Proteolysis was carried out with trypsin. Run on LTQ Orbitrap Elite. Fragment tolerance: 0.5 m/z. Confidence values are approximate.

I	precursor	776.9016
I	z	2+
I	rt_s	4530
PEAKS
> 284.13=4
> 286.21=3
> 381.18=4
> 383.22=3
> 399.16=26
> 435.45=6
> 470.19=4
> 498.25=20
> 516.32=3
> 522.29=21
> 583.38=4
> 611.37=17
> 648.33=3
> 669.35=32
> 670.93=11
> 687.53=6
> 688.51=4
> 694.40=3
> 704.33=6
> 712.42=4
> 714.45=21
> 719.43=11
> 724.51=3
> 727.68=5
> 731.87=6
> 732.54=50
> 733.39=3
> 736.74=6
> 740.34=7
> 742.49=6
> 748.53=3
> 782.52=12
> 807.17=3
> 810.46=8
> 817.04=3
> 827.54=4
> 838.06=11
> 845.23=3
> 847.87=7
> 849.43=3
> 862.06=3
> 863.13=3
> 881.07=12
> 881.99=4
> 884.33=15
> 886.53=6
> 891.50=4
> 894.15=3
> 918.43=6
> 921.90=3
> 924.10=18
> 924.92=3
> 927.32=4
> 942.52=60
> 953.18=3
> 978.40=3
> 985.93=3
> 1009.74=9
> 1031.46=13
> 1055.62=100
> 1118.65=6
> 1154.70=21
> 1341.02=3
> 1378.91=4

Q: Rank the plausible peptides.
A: DPWVLC[Carbamidomethyl]LFSFLR (prob. 0.99)

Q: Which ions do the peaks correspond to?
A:
381.18	b3-H2O
399.16	b3
435.45	y3
470.19	a4
498.25	b4
522.29	y4
583.38	a5
611.37	b5
669.35	y5
670.93	y10 2+
719.43	y11 2+
782.52	y6
884.33	b7
942.52	y7
1031.46	b8
1055.62	y8
1118.65	b9
1154.70	y9

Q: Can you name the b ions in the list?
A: b3, b4, b5, b7, b8 and b9.